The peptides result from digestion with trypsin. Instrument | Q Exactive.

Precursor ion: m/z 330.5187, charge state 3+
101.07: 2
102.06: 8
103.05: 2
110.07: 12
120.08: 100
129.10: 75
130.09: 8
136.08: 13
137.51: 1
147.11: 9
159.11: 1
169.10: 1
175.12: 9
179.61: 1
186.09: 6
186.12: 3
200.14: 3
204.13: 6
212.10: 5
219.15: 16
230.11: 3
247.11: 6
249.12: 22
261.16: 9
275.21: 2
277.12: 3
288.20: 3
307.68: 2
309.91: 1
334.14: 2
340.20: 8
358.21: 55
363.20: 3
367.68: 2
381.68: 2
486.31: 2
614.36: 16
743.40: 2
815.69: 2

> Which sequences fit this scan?
VFEGAKPGGK
ID confidence: almost certain

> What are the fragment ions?
147.11 y_1 +K | 204.13 y_2 +G | 261.16 y_3 +G | 358.21 y_4 +P | 179.61 y_4++ | 486.31 y_5 +K | 614.36 y_7 +GA | 307.68 y_7++ | 743.40 y_8 +E | 129.10 y_1-H2O | 130.09 y_1-NH3 | 186.12 y_2-H2O | 340.20 y_4-H2O | 363.20 y_8-H2O++ | 219.15 a_2 | 200.14 int(AK) | 212.10 int(PGG) | 249.12 int(FE-CO) | 277.12 int(FE) | 334.14 int(FEG) | 102.06 imm(E) | 120.08 imm(F)

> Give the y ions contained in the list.
y1, y2, y3, y4, y5, y7 and y8.

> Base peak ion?
Peak m/z 120.08 -> imm(F): the immonium ion of phenylalanine.